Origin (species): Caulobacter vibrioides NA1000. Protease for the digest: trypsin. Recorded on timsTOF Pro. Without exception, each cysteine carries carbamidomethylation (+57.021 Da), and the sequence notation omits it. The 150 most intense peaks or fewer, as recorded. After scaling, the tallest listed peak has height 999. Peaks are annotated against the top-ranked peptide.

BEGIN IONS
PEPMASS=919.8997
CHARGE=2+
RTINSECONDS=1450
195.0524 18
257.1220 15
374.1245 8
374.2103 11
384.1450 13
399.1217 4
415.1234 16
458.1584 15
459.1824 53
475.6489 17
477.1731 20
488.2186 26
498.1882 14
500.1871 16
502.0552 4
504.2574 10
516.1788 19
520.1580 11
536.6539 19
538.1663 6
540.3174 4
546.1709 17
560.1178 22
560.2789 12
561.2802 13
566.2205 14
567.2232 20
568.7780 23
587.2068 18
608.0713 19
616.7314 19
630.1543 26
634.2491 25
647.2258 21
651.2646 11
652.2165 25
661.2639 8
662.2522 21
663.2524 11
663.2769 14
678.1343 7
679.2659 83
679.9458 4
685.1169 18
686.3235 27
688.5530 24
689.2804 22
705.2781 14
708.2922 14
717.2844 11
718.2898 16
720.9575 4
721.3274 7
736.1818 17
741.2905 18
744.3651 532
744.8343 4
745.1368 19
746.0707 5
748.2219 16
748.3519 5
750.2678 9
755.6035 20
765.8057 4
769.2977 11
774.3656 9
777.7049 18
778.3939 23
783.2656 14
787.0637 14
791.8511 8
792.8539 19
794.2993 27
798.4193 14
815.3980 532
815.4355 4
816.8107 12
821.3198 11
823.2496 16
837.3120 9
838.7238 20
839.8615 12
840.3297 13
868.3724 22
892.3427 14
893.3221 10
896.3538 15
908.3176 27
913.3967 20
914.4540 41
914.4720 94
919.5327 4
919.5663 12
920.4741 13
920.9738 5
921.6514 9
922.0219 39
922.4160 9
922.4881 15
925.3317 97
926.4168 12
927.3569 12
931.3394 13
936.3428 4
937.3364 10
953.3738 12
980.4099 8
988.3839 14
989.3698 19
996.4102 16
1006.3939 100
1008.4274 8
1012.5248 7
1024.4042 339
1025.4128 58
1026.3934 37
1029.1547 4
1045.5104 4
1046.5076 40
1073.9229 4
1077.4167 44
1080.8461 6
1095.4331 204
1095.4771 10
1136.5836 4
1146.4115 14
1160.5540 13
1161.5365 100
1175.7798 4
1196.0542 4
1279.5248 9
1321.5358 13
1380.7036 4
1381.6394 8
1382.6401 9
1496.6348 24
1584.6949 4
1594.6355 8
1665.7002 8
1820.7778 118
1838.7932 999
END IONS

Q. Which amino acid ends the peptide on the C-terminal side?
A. R (arginine).

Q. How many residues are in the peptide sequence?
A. 19 amino acid residues.

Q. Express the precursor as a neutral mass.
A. 1837.785 Da; that is (m/z − 1.00728) times 2.

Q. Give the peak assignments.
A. 374.2103: y4, 560.2789: y6, 744.3651: y8, 815.3980: y9, 914.4720: y10, 1045.5104: y11, 1160.5540: y12, 791.8511: y16 2+, 257.1220: b3, 459.1824: b5, 679.2659: b7, 794.2993: b8, 925.3317: b9, 1024.4042: b10, 1095.4331: b11, 1279.5248: b13, 839.8615: y17-H2O 2+, 498.1882: b6-H2O, 661.2639: b7-H2O, 662.2522: b7-NH3, 908.3176: b9-NH3, 1006.3939: b10-H2O, 1077.4167: b11-H2O, 996.4102: a10, 1838.7932: p, 663.2524: b7-NH3 isotope, 1025.4128: b10 isotope

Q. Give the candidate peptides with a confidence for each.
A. AANSDGYDMVAPSGEGAAR, secure, 99%

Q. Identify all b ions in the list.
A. b3, b5, b7, b8, b9, b10, b11 and b13.

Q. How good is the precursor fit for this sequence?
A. Expected m/z 919.9023; deviation -2.8 ppm.

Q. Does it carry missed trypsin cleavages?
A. It has none.